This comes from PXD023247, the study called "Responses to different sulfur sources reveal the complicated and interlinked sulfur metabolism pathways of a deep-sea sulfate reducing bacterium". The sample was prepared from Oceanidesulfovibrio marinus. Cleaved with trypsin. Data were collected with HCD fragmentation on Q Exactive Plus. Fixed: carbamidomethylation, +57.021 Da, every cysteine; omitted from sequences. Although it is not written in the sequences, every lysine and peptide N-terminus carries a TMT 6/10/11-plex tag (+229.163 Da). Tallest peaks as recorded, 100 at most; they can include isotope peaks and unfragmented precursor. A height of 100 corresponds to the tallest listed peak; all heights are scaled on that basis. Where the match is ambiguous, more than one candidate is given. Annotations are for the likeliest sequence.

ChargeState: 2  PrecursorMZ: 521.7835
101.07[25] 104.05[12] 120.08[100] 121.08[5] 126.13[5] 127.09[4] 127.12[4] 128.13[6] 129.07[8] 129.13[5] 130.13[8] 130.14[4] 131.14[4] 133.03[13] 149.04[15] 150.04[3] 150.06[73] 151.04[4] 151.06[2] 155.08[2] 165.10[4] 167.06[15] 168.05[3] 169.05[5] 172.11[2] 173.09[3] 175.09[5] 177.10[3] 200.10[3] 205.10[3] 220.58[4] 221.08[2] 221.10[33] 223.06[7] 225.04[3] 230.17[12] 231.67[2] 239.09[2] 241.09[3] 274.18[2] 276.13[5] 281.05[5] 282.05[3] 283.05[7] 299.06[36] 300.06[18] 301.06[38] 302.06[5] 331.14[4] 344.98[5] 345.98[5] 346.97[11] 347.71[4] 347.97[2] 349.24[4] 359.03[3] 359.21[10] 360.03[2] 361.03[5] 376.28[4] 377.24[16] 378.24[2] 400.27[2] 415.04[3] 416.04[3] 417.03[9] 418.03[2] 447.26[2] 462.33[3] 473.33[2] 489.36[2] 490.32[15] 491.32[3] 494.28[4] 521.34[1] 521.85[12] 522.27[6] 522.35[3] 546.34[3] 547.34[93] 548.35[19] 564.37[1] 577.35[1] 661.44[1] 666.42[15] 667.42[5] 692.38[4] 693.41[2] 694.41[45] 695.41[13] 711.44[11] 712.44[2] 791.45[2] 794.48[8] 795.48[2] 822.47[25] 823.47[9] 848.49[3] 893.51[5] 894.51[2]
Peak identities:
150.06,y1 +M
221.10,y2 +A
377.24,b1 +F
490.32,b2 +I
547.34,b3 +G
694.41,b4 +F
822.47,b5 +Q
893.51,b6 +A
331.14,y3-H2O
349.24,a1
462.33,a2
666.42,a4
794.48,a5
172.11,int QA-CO
177.10,int GF-CO
200.10,int QA
205.10,int GF
276.13,int FQ
101.07,Q immonium
104.05,M immonium
120.08,F immonium
230.17,intact tag
126.13,reporter
127.12,reporter
128.13,reporter
129.13,reporter
130.13,reporter
130.14,reporter
131.14,reporter
121.08,F immonium+i
151.06,y1+i
378.24,b1+i
491.32,b2+i
548.35,b3+i
667.42,a4+i
695.41,b4+i
795.48,a5+i
823.47,b5+i
894.51,b6+i
Candidate sequences:
  FIGFQAM | firm, 98%
Chemical formula: C47[13C]4H76N9[15N]O11S
Monoisotopic mass: 1041.5520 Da
Bonds covered: 6 of 6
From protein: Threonine synthase (thrC, A0A6P1ZHD2)
Protein positions: 408-414
Peptide ends: one end was not made by the enzyme